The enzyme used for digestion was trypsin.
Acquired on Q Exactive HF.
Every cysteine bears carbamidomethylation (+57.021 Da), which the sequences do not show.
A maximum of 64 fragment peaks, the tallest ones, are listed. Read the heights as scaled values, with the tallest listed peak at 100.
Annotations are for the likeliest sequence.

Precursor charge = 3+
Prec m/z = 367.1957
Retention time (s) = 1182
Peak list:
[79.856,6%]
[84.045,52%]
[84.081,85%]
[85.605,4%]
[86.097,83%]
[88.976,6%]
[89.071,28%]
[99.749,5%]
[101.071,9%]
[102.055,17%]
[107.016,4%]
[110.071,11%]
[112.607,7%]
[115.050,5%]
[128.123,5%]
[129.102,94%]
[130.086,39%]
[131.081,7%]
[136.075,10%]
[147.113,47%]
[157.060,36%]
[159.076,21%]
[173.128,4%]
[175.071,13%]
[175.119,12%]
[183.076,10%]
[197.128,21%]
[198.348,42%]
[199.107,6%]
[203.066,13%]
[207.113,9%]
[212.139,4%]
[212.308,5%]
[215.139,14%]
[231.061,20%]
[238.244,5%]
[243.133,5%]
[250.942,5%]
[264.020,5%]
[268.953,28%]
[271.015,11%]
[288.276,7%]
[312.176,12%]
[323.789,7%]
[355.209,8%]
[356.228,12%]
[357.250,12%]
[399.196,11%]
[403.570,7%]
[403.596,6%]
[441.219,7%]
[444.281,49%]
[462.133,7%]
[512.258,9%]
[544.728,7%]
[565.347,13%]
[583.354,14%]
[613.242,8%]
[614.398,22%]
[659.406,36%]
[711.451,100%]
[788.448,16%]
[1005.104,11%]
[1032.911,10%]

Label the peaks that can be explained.
147.113 y1, 357.250 y3, 614.398 y5, 711.451 y6, 356.228 y6²⁺, 203.066 b2, 129.102 y1-H2O, 130.086 y1-NH3, 175.071 a2, 355.209 int. PTR, 565.347 int. PTRPI, 84.081 imm(K-NH3), 86.097 imm(L/I)

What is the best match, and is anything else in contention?
SDDAPTRPIK
How sure: 99%
Other contenders: none close

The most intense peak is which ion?
m/z 711.451 is identified as y6, representing the last 6 residues (PTRPIK), charge 1+.

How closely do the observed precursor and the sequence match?
We calculate m/z 367.1963, so the error is -1.5 ppm.